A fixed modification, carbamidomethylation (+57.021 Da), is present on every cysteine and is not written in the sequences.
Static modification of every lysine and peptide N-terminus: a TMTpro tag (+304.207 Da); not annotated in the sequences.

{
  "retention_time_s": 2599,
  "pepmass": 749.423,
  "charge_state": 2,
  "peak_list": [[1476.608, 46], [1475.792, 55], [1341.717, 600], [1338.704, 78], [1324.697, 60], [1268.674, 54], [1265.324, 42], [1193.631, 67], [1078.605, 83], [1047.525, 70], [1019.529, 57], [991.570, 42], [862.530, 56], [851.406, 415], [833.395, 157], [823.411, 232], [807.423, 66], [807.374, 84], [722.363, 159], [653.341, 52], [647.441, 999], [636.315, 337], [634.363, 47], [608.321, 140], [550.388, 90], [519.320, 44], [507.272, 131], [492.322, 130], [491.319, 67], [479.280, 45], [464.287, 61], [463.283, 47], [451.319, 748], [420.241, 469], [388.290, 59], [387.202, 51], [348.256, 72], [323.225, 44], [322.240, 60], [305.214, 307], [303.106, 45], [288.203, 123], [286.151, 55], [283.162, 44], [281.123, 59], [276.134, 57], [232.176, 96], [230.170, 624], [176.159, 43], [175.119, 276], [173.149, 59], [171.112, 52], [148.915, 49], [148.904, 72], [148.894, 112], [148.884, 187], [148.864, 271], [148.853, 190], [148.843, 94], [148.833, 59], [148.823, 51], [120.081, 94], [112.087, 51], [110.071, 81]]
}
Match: DSENTPVK, 99%
Chemical formula: C52[13C]14H110N12[15N]4O22
Theoretical neutral mass: 1496.8332 Da
Explained intensity: 47%
Bond coverage: 6 of 7
Order taken from the database: N4-T5
Labelled peaks:
y1: 451.319
y2: 550.388
y3: 647.441
y5: 862.530
y6: 991.570
y7: 1078.605
b1: 420.241
b2: 507.272
b3: 636.315
b5: 851.406
b7: 1047.525
b5-18: 833.395
a2: 479.280
a3: 608.321
a5: 823.411
a7: 1019.529
whole tag: 305.214

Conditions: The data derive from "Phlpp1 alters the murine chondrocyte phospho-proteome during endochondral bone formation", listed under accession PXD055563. The sample is from Mus musculus. Conditions of this sample: material: chondrocytes; extract: total protein (unenriched); fraction: 07. Cleaved with trypsin. Instrument = Orbitrap Fusion Lumos.